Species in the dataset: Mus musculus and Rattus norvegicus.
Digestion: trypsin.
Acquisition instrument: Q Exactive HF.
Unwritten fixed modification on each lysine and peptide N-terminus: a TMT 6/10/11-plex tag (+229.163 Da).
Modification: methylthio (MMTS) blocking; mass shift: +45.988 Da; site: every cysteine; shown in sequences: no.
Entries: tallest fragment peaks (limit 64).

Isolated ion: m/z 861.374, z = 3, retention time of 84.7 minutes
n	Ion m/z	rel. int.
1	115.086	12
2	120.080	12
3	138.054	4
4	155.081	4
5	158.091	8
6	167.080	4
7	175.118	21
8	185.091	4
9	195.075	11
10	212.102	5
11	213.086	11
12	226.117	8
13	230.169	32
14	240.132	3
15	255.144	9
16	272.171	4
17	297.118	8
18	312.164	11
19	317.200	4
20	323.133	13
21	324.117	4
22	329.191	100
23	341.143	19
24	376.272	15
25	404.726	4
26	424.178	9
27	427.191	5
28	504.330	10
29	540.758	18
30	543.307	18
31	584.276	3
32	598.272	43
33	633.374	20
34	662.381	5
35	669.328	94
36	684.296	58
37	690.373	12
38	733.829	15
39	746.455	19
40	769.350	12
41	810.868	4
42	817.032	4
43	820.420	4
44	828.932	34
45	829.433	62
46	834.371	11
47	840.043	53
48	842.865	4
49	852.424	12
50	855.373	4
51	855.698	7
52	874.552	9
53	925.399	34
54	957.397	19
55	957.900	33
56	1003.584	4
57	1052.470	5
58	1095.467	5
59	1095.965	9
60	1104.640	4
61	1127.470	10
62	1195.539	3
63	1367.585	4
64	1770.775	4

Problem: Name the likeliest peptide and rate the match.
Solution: SSRFEEDDGDVAM(+15.99)NDPQDGPR, 99%

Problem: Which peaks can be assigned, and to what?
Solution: 120.080 [Imm-F]; 155.081 [internal-GP]; 158.091 [y1-NH3]; 175.118 [y1]; 185.091 [internal-DP-CO]; 213.086 [internal-DP]; 226.117 [internal-PQ]; 230.169 [tag ion]; 255.144 [y2-NH3]; 272.171 [y2]; 312.164 [y3-NH3]; 317.200 [b1]; 329.191 [y3]; 341.143 [internal-DPQ]; 427.191 [y4-NH3]; 540.758 [b7^2]; 543.307 [b3-NH3]; 598.272 [b8^2]; 669.328 [y6]; 684.296 [b10^2]; 690.373 [b4-NH3]; 733.829 [b11^2]; 769.350 [b12^2]; 840.043 [precursor-CH4SO^3]; 842.865 [b13^2]; 855.373 [precursor-H2O^3]; 855.698 [precursor-NH3^3]; 957.397 [b15^2]; 957.900 [b15^2 iso1]; 1052.470 [y10-CH4SO]; 1127.470 [b18^2]; 1195.539 [b8]; 1367.585 [b10]

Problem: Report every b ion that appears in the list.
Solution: b1, b7, b8, b10, b11, b12, b13, b15 and b18.

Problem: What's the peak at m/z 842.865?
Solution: m/z 842.865 represents b13^2, namely the first 13 residues (SSRFEEDDGDVAM), charge 2+.

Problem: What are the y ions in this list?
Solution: y1, y2, y3 and y6.